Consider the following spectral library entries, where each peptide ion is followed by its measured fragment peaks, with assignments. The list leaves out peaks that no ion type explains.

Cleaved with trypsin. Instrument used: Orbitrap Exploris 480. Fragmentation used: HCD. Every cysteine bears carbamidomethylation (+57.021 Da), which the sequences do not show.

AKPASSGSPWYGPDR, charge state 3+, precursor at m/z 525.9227
1) 136.076,"73" <imm(Y)>
2) 141.102,"9" <int PA-CO>
3) 158.093,"8" <y(1)-NH3>
4) 159.092,"20" <imm(W)>
5) 169.097,"12" <int PA>
6) 175.120,"41" <y(1)>
7) 200.140,"16" <b(2)>
8) 256.144,"11" <int PW-CO>
9) 284.140,"29" <int PW>
10) 370.168,"9" <y(3)-NH3>
11) 387.198,"20" <y(3)>
12) 427.193,"17" <y(4)-NH3>
13) 444.221,"100" <y(4)>
14) 445.714,"13" <y(7) 2+>
15) 446.213,"14" <y(7) 2+ iso1>
16) 487.214,"24" <int PASSGS>
17) 607.283,"99" <y(5)>
18) 668.336,"16" <b(8)-H2O>
19) 686.344,"17" <b(8)>
20) 793.365,"29" <y(6)>
21) 890.417,"16" <y(7)>
22) 969.478,"11" <b(10)>
Estimated probability: 0.98

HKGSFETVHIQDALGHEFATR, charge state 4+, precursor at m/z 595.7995
1) 120.079,"26" <imm(F)>
2) 175.116,"24" <y(1)>
3) 248.148,"14" <b(2)-H2O>
4) 251.146,"17" <int HI>
5) 266.158,"40" <b(2)>
6) 277.114,"12" <int FE>
7) 347.198,"11" <y(3)>
8) 380.686,"50" <y(6) 2+>
9) 409.194,"28" <y(7) 2+>
10) 443.722,"12" <b(8) 2+>
11) 465.738,"11" <y(8) 2+>
12) 494.267,"75" <y(4)>
13) 498.911,"24" <y(13) 3+>
14) 501.254,"18" <y(9) 2+>
15) 512.245,"30" <b(9) 2+>
16) 591.541,"15" <prec-NH3 4+>
17) 591.787,"12" <prec-NH3 4+ iso1>
18) 605.286,"12" <y(5)-H2O>
19) 613.793,"16" <y(11)-H2O 2+>
20) 614.280,"25" <y(11)-NH3 2+>
21) 622.799,"13" <y(11) 2+>
22) 623.305,"100" <y(5)>
23) 657.653,"13" <y(17) 3+>
24) 679.338,"28" <y(12) 2+>
25) 690.332,"20" <b(12) 2+>
26) 690.832,"21" <b(12) 2+ iso1>
27) 705.669,"14" <y(19) 3+>
28) 725.842,"16" <b(13) 2+>
29) 747.869,"45" <y(13) 2+>
30) 760.356,"23" <y(6)>
31) 810.894,"21" <b(15) 2+>
32) 811.399,"27" <b(15) 2+ iso1>
33) 817.389,"54" <y(7)>
34) 868.411,"11" <b(8)-H2O>
35) 886.424,"26" <b(8)>
36) 912.428,"12" <y(16) 2+>
37) 930.462,"13" <y(8)>
38) 1001.497,"10" <y(9)>
39) 1116.518,"20" <y(10)>
40) 1244.594,"14" <y(11)>
Estimated probability: 0.98